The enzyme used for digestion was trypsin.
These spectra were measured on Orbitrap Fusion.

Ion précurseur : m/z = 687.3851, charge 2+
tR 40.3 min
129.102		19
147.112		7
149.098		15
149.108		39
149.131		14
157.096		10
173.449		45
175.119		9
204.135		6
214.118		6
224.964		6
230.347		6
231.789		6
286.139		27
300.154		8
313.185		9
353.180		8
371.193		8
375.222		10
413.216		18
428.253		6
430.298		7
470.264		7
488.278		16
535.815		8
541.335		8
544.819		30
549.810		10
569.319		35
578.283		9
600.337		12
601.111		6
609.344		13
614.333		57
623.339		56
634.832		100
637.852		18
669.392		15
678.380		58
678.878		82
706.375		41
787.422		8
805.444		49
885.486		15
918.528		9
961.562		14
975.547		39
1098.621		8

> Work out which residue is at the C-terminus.
Lysine (K)

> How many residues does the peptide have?
A total of 12 residues.

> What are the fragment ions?
147.112 (y1 +K), 413.216 (y3 +HE), 706.375 (y5 +HR), 918.528 (y7 +LV), 975.547 (y8 +G), 488.278 (y8++), 544.819 (y9++ +L), 609.344 (y10++ +E), 637.852 (y11++ +G), 157.096 (b2 +VG), 286.139 (b3 +E), 569.319 (b6 +LGL), 805.444 (b8 +VH), 961.562 (b9 +R), 1098.621 (b10 +H), 549.810 (b10++), 614.333 (b11++ +E), 787.422 (y6-H2O), 535.815 (y9-H2O++), 600.337 (y10-H2O++), 129.102 (a2), 541.335 (a6), 678.380 (precursor-H2O++), 678.878 (precursor-NH3++), 300.154 (internal GEL)

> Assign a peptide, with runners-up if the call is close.
- VGELGLVHRHEK	confident, 99%

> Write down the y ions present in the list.
y1, y3, y5, y7, y8, y9, y10 and y11.